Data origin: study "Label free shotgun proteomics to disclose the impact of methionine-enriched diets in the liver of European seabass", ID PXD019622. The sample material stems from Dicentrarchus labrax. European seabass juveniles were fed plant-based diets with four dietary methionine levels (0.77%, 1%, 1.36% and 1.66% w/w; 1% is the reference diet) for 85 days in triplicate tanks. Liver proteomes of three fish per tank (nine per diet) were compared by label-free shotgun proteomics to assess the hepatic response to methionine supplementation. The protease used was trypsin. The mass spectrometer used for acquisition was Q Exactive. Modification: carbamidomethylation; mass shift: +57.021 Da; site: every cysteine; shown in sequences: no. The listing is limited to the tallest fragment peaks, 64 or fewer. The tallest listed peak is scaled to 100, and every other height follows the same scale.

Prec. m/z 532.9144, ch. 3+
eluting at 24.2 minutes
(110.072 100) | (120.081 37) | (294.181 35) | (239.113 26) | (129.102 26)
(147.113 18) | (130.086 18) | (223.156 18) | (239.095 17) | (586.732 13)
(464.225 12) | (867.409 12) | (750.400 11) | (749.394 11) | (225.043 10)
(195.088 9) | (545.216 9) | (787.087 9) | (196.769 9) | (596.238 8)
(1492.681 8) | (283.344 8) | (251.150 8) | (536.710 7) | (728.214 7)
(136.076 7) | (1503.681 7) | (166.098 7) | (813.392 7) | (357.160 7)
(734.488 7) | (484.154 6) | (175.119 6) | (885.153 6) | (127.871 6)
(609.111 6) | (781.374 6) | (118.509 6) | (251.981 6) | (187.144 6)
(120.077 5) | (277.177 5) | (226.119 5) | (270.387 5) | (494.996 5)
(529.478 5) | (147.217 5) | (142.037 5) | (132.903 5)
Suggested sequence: HTPQHEDEDTIFK
Confidence in the match: 0.99
Alternatives: n/a
Mods: none; Molecular formula: C69H101N19O25; Mass error: -0.1 ppm; Intensity explained: 53%; Source protein: Interferon regulatory factor 6 (irf6, A0A8C4HYE2); Species: Dicentrarchus labrax; Order not fixed by the main ion series: H1-T2, P3-Q4, H5-E6, D7-D9, T10-I11
Fragment annotation:
110.072 → H immonium
120.081 → F immonium
129.102 → y1-H2O
130.086 → y1-NH3
147.113 → y1
226.119 → internal PQ
239.113 → b2
294.181 → y2
464.225 → b4
545.216 → b9 2+
586.732 → b10-H2O 2+
867.409 → y7